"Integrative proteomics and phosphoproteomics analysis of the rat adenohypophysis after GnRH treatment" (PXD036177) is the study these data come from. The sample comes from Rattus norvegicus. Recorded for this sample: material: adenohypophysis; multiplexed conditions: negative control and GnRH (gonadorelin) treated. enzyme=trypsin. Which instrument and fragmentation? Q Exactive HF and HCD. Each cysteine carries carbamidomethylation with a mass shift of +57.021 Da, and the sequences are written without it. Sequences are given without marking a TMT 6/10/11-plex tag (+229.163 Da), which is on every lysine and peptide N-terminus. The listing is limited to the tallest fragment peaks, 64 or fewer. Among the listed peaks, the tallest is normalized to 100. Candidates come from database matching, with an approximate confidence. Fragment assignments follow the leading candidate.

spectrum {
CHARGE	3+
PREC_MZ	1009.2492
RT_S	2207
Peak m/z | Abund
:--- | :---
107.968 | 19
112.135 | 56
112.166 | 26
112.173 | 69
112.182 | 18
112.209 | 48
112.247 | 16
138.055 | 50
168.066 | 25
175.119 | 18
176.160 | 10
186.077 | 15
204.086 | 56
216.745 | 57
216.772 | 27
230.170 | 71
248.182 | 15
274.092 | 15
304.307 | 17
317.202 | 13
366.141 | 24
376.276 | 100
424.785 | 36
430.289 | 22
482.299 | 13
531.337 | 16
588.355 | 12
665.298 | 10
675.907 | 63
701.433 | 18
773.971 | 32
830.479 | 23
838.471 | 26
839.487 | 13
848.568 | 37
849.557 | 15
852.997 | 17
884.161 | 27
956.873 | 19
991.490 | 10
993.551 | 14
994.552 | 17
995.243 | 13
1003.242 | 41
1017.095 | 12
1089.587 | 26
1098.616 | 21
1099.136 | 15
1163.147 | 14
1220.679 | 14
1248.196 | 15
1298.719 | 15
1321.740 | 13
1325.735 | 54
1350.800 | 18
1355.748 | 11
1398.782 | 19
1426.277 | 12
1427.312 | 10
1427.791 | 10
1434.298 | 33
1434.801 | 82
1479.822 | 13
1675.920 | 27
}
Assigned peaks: 376.276 -> y_1+; 848.568 -> y_3+; 424.785 -> y_3++; 482.299 -> y_4++; 1220.679 -> y_7+; 1321.740 -> y_8+; 1479.822 -> y_10+; 1675.920 -> y_12+; 838.471 -> y_12++; 1017.095 -> y_13++; 1098.616 -> y_14++; 1163.147 -> y_15++; 1248.196 -> y_17++; 1298.719 -> y_18++; 317.202 -> b_1+; 430.289 -> b_2+; 531.337 -> b_3+; 588.355 -> b_4+; 701.433 -> b_5+; 830.479 -> b_6+; 993.551 -> b_7+; 1350.800 -> b_8+; 675.907 -> b_8++; 773.971 -> b_10++; 852.997 -> b_12++; 1089.587 -> b_17++; 1325.735 -> b_19++; 1003.242 -> parent-H2O+++; 230.170 -> whole tag; 994.552 -> b_7+ isotope
Likeliest peptide: SLTGIEYKPVSATGAEDKDK
Est. probability: 99%
Modifications: only the fixed ones
Formula: C123[13C]16H229N27[15N]4O42
Monoisotopic mass: 3024.7155 Da
Bonds covered: 14 of 19
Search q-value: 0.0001
Measured neutral mass: 3024.726 Da
Stretches of unproven order: P9-V10, S11-A12, G14-E16, K18-D19